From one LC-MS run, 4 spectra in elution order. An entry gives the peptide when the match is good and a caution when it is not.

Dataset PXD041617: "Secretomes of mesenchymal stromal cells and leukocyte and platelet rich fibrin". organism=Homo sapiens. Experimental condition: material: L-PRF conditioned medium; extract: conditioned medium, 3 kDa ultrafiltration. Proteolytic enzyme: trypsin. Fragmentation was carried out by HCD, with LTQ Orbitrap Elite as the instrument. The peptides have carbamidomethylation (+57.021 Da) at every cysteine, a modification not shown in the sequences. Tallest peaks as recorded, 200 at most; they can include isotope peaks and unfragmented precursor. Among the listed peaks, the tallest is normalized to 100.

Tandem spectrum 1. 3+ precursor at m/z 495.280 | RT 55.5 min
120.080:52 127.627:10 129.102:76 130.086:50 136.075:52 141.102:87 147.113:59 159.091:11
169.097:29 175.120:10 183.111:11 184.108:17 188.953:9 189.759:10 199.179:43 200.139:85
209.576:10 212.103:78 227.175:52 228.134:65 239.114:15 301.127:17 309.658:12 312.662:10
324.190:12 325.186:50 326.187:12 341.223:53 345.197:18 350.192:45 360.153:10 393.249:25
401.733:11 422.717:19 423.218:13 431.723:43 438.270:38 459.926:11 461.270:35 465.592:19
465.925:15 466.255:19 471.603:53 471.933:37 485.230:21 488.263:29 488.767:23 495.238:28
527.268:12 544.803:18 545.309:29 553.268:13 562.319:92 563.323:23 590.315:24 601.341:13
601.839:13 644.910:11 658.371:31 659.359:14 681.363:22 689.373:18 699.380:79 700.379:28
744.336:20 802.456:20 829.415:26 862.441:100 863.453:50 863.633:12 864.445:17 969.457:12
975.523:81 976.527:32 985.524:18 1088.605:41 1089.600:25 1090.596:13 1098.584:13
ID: unidentified

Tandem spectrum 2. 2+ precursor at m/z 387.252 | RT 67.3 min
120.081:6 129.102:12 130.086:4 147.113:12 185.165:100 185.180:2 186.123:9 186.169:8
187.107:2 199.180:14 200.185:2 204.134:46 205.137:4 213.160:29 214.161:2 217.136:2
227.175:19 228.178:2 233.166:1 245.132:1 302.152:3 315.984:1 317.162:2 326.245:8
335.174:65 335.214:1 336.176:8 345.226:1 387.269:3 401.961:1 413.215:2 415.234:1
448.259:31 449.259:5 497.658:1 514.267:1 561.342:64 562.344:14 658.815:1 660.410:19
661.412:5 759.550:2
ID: LVLLMGK
Est. probability: 99%
Modifications: none
Calculated monoisotopic mass: 772.4881 Da
Explained intensity: 95%
Bonds covered: 6 of 6
Identified fragments:
  129.10 y1-H2O
  130.09 y1-NH3
  147.11 y1
  185.17 a2
  186.12 y2-H2O
  186.17 a2 13C
  187.11 y2-NH3
  199.18 internal-LL-CO
  200.19 internal-LL-CO 13C
  204.13 y2
  205.14 y2 13C
  213.16 b2
  214.16 b2 13C
  217.14 internal-LM-CO
  227.18 internal-LL
  228.18 internal-LL 13C
  245.13 internal-LM
  302.15 internal-LMG
  317.16 y3-H2O
  326.25 b3
  335.17 y3
  336.18 y3 13C
  415.23 internal-LLMG
  448.26 y4
  449.26 y4 13C
  561.34 y5
  562.34 y5 13C
  660.41 y6
  661.41 y6 13C

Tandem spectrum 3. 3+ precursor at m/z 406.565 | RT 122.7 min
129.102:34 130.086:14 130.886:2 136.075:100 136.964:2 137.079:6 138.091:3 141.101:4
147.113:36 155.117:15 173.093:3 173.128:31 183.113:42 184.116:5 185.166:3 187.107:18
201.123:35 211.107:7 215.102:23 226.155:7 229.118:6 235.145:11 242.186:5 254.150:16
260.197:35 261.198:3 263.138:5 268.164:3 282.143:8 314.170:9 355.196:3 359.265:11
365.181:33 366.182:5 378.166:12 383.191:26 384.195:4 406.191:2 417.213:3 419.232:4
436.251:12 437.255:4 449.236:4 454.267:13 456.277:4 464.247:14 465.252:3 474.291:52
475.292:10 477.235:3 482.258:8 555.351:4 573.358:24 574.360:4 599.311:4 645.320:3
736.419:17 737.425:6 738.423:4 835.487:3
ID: D[Dehydrated]LATVYVDVLK
Est. probability: 50%
Not ruled out: DLAT[Dehydrated]VYVDVLK, probability 35%
Identified fragments under the best match:
  129.10 y1-H2O
  130.09 y1-NH3
  136.08 Imm-Y
  137.08 Imm-Y 13C
  147.11 y1
  173.09 internal-AT
  173.13 internal-TV-CO
  183.11 a2
  184.12 a2 13C
  187.11 internal-VD-CO
  201.12 internal-TV
  211.11 b2
  215.10 internal-VD
  235.15 internal-VY-CO
  242.19 y2-H2O
  254.15 a3
  260.20 y2
  261.20 y2 13C
  263.14 internal-VY
  282.14 b3
  314.17 internal-VDV
  355.20 a4
  359.27 y3
  365.18 b4-H2O
  366.18 b4-H2O 13C
  378.17 internal-YVD
  383.19 b4
  384.20 b4 13C
  454.27 a5
  456.28 y4-H2O
  464.25 b5-H2O
  465.25 b5-H2O 13C
  474.29 y4
  475.29 y4 13C
  477.24 internal-VYVD
  482.26 b5
  555.35 y5-H2O
  573.36 y5
  574.36 y5 13C
  645.32 b6
  736.42 y6
  737.43 y6 13C
  738.42 y6 13C2
  835.49 y7

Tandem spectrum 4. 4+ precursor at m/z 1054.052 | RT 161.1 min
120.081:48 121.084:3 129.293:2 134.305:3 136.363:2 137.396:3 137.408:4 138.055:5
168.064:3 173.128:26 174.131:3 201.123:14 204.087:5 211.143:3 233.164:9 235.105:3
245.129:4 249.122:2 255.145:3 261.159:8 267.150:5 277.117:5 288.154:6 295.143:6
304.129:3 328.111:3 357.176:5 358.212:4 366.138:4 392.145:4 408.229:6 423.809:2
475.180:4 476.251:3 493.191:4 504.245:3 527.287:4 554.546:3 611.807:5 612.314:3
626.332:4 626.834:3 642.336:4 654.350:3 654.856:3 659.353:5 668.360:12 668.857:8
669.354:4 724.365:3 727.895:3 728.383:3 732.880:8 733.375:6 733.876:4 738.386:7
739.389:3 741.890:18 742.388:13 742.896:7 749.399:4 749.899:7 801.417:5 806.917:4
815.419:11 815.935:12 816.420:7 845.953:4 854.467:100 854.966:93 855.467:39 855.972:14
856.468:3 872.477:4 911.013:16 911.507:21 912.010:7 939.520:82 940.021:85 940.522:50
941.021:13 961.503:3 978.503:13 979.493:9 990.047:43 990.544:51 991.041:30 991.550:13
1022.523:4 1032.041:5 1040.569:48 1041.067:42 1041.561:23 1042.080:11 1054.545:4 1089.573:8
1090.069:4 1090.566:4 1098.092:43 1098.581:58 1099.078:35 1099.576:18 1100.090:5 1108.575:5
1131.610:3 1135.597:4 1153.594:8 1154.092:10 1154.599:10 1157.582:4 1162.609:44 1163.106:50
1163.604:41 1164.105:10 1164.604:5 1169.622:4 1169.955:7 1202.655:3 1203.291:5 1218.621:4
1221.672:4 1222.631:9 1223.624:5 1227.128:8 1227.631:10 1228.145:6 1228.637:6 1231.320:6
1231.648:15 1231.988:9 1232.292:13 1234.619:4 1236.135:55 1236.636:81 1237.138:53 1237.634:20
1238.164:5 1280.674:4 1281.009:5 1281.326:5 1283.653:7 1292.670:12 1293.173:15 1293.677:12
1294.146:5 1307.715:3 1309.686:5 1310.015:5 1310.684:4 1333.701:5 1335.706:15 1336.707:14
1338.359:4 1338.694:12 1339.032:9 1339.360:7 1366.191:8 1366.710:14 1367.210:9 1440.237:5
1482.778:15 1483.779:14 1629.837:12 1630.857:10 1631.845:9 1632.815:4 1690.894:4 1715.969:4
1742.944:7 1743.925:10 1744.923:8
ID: SLSSFSVNRPFLFFIFEDTTGLPLFVGSVRNPNPSAPR
Est. probability: 99%
Modifications: none
Calculated monoisotopic mass: 4212.1796 Da
Explained intensity: 80%
Bonds covered: 20 of 37
Identified fragments:
  120.08 Imm-F
  121.08 Imm-F 13C
  173.13 a2
  174.13 a2 13C
  201.12 b2
  211.14 internal-LP
  233.16 internal-FL-CO
  245.13 internal-PF
  249.12 internal-FE-CO
  255.15 y2-NH3
  261.16 internal-FL
  267.15 internal-FF-CO
  277.12 internal-FE
  288.15 b3
  295.14 internal-FF
  357.18 b4-H2O
  358.21 internal-PFL
  392.15 internal-FED
  408.23 internal-FLF
  493.19 internal-FEDT
  504.25 b5-H2O
  527.29 y5
  611.81 b11²⁺
  612.31 b11²⁺ 13C
  626.33 y12²⁺
  626.83 y12²⁺ 13C
  659.35 b12-H2O²⁺
  668.36 b12²⁺
  668.86 b12²⁺ 13C
  669.35 b12²⁺ 13C2
  732.88 b13-H2O²⁺
  738.39 y7
  739.39 y7 13C
  741.89 b13²⁺
  742.39 b13²⁺ 13C
  742.90 b13²⁺ 13C2
  749.40 y14²⁺
  749.90 y14²⁺ 13C
  806.92 b14-NH3²⁺
  815.42 b14²⁺
  845.95 y16-NH3²⁺
  854.47 y16²⁺
  854.97 y16²⁺ 13C
  855.47 y16²⁺ 13C2
  855.97 y16²⁺ 13C3
  911.01 y17²⁺
  911.51 y17²⁺ 13C
  912.01 y17²⁺ 13C2
  939.52 y18²⁺
  940.02 y18²⁺ 13C
  940.52 y18²⁺ 13C2
  941.02 y18²⁺ 13C3
  978.50 b9
  990.05 y19²⁺
  990.54 y19²⁺ 13C
  991.04 y19²⁺ 13C2
  991.55 y19²⁺ 13C3
  1032.04 y20-NH3²⁺
  1040.57 y20²⁺
  1041.07 y20²⁺ 13C
  1041.56 y20²⁺ 13C2
  1089.57 y10-H2O
  1098.09 y21²⁺
  1153.59 y22-H2O²⁺
  1154.09 y22-H2O²⁺ 13C
  1154.60 y22-H2O²⁺ 13C2
  1162.61 y22²⁺
  1163.11 y22²⁺ 13C
  1163.60 y22²⁺ 13C2
  1164.11 y22²⁺ 13C3
  1222.63 b11
  1223.62 b11 13C
  1227.13 y23-H2O²⁺
  1227.63 y23-H2O²⁺ 13C
  1231.32 y33³⁺
  1231.65 y33³⁺ 13C
  1231.99 y33³⁺ 13C2
  1234.62 y12-NH3
  1236.14 y23²⁺
  1236.64 y23²⁺ 13C
  1237.14 y23²⁺ 13C2
  1237.63 y23²⁺ 13C3
  1283.65 y24-H2O²⁺
  1292.67 y24²⁺
  1293.17 y24²⁺ 13C
  1293.68 y24²⁺ 13C2
  1307.72 a12
  1333.70 y13-NH3
  1335.71 b12
  1336.71 b12 13C
  1338.36 y36³⁺
  1338.69 y36³⁺ 13C
  1339.03 y36³⁺ 13C2
  1339.36 y36³⁺ 13C3
  1366.19 y25²⁺
  1482.78 b13
  1483.78 b13 13C
  1629.84 b14
  1690.89 y16-NH3
  1742.94 b15